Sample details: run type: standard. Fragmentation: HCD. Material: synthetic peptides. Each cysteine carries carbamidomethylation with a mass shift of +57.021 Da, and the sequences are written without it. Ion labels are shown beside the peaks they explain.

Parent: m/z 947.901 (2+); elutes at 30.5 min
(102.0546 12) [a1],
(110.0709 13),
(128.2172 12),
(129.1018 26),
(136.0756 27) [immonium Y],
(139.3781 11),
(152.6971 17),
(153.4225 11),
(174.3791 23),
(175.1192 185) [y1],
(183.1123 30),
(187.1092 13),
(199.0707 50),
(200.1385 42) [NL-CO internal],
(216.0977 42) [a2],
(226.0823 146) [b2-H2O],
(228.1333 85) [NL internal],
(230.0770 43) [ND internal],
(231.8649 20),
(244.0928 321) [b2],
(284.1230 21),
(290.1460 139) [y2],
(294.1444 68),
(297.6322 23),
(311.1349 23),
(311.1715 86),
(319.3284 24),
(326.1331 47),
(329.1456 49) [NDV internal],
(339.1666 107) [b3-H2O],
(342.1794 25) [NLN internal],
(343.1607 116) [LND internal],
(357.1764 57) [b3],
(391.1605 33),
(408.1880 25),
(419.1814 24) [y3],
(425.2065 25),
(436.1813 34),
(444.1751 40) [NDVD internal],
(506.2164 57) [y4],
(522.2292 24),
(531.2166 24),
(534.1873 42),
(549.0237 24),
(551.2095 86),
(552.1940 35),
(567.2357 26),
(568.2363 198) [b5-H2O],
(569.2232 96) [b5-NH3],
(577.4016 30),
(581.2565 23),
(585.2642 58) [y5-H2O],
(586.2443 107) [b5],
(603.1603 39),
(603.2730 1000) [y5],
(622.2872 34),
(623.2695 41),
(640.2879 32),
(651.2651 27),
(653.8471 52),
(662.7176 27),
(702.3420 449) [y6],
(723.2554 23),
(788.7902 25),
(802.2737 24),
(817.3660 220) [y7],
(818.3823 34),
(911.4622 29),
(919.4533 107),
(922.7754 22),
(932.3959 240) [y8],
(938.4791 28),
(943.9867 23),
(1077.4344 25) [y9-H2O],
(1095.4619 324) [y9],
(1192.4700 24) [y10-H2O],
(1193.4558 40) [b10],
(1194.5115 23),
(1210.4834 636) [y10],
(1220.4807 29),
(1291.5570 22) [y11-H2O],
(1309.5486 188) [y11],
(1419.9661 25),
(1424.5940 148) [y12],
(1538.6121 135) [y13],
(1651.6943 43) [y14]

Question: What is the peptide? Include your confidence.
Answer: ENLNDVDYDDVPSEDR (very strong, 99%)

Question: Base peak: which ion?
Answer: The peak at m/z 603.2730 is assigned to y5, which represents the last 5 residues (PSEDR), charge 1+.